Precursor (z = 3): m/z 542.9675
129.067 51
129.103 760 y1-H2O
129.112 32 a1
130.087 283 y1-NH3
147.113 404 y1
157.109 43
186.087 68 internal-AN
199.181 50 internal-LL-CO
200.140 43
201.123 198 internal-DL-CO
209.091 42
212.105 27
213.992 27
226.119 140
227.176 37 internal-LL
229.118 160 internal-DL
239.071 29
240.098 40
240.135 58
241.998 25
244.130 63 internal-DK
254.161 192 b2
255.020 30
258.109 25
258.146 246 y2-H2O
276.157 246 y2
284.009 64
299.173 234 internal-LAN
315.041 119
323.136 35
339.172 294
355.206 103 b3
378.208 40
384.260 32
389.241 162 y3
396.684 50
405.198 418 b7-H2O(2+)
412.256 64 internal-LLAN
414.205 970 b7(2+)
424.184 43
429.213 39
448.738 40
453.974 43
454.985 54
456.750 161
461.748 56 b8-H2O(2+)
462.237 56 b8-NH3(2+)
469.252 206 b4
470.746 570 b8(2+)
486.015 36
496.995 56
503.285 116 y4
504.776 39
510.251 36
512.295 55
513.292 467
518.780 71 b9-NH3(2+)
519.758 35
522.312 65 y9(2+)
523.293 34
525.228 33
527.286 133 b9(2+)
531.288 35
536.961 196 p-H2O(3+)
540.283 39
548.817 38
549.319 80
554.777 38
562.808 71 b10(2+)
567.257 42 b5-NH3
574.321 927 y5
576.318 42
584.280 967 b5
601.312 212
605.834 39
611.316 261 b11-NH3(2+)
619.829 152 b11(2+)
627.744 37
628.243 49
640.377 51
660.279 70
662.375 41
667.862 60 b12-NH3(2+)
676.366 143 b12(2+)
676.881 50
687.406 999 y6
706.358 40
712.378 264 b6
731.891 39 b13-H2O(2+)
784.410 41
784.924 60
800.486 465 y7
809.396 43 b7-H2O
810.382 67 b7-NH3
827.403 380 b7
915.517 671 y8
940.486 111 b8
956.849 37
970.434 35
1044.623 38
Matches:
- RPTNDKDLLANIEK [99%]
Modifications: none; Calculated mass: 1625.8737 Da; Share of listed intensity explained: 77%; Bonds covered: 12 of 13; Species: Homo sapiens; Residues the ladder does not order: R1-P2

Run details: The specimen is from Homo sapiens. Fragmentation technique: HCD.